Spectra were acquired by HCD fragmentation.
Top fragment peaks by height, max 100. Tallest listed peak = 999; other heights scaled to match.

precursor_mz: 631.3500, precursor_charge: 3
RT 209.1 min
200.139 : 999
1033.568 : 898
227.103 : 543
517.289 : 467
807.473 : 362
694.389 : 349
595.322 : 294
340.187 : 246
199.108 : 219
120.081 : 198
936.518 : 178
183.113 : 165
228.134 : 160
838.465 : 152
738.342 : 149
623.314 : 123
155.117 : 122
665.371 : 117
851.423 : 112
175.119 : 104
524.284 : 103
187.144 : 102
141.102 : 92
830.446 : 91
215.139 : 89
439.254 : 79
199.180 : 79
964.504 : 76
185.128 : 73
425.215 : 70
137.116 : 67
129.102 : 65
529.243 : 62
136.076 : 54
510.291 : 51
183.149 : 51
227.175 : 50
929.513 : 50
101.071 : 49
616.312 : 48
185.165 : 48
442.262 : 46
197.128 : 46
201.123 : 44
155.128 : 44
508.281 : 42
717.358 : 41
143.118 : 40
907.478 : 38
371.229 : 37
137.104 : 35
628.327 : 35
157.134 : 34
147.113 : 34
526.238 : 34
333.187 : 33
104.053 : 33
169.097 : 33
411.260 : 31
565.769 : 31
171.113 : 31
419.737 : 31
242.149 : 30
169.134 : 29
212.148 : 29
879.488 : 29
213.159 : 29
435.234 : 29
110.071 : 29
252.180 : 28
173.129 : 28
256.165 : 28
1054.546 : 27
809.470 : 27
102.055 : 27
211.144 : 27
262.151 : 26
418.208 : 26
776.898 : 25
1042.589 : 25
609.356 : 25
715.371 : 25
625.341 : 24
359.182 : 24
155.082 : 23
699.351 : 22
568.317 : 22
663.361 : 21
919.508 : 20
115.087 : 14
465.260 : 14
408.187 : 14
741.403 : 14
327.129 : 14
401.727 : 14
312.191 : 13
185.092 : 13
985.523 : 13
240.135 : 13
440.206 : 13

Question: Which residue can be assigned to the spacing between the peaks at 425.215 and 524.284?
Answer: The difference is 99.069, which corresponds to valine (V), residue mass 99.068.

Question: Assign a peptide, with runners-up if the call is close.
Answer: {"LNEFKNIPEIVAVYSR": "99%"}

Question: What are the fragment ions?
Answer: 102.055 is immonium E | 120.081 is immonium F | 136.076 is immonium Y | 143.118 is internal-VA-CO | 171.113 is internal-VA | 175.119 is y1 | 183.149 is internal-IP-CO | 185.165 is internal-IV-CO | 199.108 is internal-PE-CO | 200.139 is a2 | 211.144 is internal-IP | 213.159 is internal-IV | 227.103 is internal-PE | 228.134 is b2 | 262.151 is y2 | 340.187 is internal-IPE | 408.187 is y3-NH3 | 425.215 is y3 | 439.254 is internal-PEIV | 508.281 is y9-H2O 2+ | 510.291 is internal-PEIVA | 517.289 is y9 2+ | 524.284 is y4 | 595.322 is y5 | 625.341 is precursor-H2O 3+ | 694.389 is y6 | 807.473 is y7 | 936.518 is y8 | 1033.568 is y9

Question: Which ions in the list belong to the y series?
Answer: y1, y2, y3, y4, y5, y6, y7, y8 and y9.

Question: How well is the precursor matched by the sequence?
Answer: Calculated m/z: 631.3474; error: +4.1 ppm.

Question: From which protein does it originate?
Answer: Uncharacterized protein CXorf38 (CXorf38, Q8TB03), residues 189 to 204.